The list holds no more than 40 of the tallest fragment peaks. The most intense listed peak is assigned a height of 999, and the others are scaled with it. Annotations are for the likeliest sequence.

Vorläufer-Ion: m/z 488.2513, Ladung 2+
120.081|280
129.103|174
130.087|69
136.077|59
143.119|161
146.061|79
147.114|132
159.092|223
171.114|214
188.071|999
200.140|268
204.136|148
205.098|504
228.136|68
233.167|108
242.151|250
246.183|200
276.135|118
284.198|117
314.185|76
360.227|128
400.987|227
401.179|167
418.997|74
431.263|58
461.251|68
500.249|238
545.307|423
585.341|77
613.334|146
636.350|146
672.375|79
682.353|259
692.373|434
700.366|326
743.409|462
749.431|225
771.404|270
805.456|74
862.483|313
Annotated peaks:
m/z 205.098: y1
m/z 276.135: y2
m/z 401.179: b3
m/z 500.249: b4
m/z 613.334: b5
m/z 700.366: b6
m/z 771.404: b7
m/z 682.353: b6-H2O
m/z 585.341: a5
m/z 672.375: a6
m/z 743.409: a7
m/z 159.092: W immonium
Peptide call: REDVLSAW
Probability: 0.99
Alternative assignments: none
Mass error: +6.0 ppm
Share of listed intensity explained: 34%
Bonds covered: 5 of 7
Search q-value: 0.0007
Cleavage: one end was not made by the enzyme
Order not fixed by the main ion series: R1-D3

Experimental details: The sample is from Saccharomyces cerevisiae. The sample: material: mitochondria; genotype: fmp40 deletion; method: Orbitrap Exploris 480, DDA positive mode. Digestion was done with trypsin. Fragmentation by HCD.